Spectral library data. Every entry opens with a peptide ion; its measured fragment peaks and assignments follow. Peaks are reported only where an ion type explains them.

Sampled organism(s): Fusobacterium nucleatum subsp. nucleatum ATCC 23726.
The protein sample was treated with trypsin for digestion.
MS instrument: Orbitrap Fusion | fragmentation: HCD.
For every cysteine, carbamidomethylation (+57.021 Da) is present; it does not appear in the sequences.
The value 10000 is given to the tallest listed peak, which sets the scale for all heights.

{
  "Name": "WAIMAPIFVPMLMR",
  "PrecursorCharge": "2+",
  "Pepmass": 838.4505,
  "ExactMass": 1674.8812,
  "mass_to_charge": [159.092,175.119,183.150,185.129,211.145,217.138,229.101,230.130,245.133,258.125,316.170,342.186,358.214,371.209,387.208,402.219,457.283,473.227,630.313,647.340,746.409,893.477,1006.561,1086.591,1103.614,1174.651,1305.692,1418.777],
  "intensity": [1472,661,701,321,743,434,402,1768,556,5576,804,683,1290,1584,291,243,464,242,1157,2141,693,1483,548,253,10000,2568,2050,517],
  "annotation": ["Imm-W","y(1)","internal PI-CO","internal AI","internal PI","internal IM-CO","internal PM","a(2)","internal IM","b(2)","internal AIM","internal PML","internal PIF","b(3)","internal AIMA","y(3)-NH3","internal PIFV","internal PMLM","y(5)-NH3","y(5)","y(6)","y(7)","y(8)","y(9)-NH3","y(9)","y(10)","y(11)","y(12)"]
}
Confidence: very high

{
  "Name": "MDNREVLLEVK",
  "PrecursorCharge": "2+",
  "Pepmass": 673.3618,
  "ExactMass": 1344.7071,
  "mass_to_charge": [129.102,130.086,147.113,215.139,243.134,246.182,357.214,550.329,646.263,745.332,830.422,858.416,943.505,971.500,1072.547,1100.542,1171.617,1199.610],
  "intensity": [8027,5269,8311,1133,1573,5029,1724,1644,1001,2668,1227,5952,1830,3718,3579,10000,970,925],
  "annotation": ["y(1)-H2O","y(1)-NH3","y(1)","internal LE-CO","internal LE","y(2)","y(3)-H2O","y(9)(2+)","b(5)","b(6)","a(7)","b(7)","a(8)","b(8)","a(9)","b(9)","a(10)","b(10)"]
}
Confidence: very high